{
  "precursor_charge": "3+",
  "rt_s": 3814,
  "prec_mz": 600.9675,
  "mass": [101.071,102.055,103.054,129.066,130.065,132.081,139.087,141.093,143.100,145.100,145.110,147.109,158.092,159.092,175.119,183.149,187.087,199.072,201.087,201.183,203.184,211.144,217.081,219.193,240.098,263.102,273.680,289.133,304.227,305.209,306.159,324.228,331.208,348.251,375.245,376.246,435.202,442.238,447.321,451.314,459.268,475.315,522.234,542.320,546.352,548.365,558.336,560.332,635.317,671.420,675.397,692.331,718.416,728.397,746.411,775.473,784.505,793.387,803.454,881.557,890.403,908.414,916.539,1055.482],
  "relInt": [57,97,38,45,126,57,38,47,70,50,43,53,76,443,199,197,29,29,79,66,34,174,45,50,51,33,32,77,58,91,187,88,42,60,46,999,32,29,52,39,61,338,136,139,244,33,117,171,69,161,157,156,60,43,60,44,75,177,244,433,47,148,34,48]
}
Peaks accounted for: E immonium (102.055), y1-NH3 (158.092), W immonium (159.092), y1 (175.119), DT-H2O internal (199.072), DT internal (217.081), FD internal (263.102), y2-NH3 (289.133), y2 (306.159), a1 (348.251), b1 (376.246), y3 (435.202), y4 (522.234), b3-H2O (542.320), b3 (560.332), y5 (635.317), a4 (718.416), b4-H2O (728.397), b4 (746.411), y7 (793.387), y8-H2O (890.403), y8 (908.414), y9 (1055.482)
Best hit: (itraq8)-APSWFDTGLSEMR (prob. 99%)
Chemical formula: C73[13C]7H121N20[15N]O24S
Calculated monoisotopic mass: 1799.8819 Da
Mass error: -0.7 ppm
Matched intensity: 47%
Bonds covered: 10 of 12
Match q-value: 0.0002
Protein match: Alpha-crystallin B chain (CRYAB, P02511)
Residues: 57-69
Organism: Homo sapiens
Apparently also in the isolation window: (itraq8)-AVAEQIPLLVQGVR, 3+, precursor 599.70. Ions: y3 (331.208), y4 (459.268), b2 (475.315), b3 (546.352), y5 (558.336), y6 (671.420), b4 (675.397), y7 (784.505), b5 (803.454), y8 (881.557), b6 (916.539)

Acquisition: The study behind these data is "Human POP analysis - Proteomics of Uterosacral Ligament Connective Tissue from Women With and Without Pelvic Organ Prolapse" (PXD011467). In terms of species, the sample is from Homo sapiens. Recorded for this sample: material: uterosacral ligament connective tissue. The protease used was trypsin. The mass spectrometer was Q Exactive.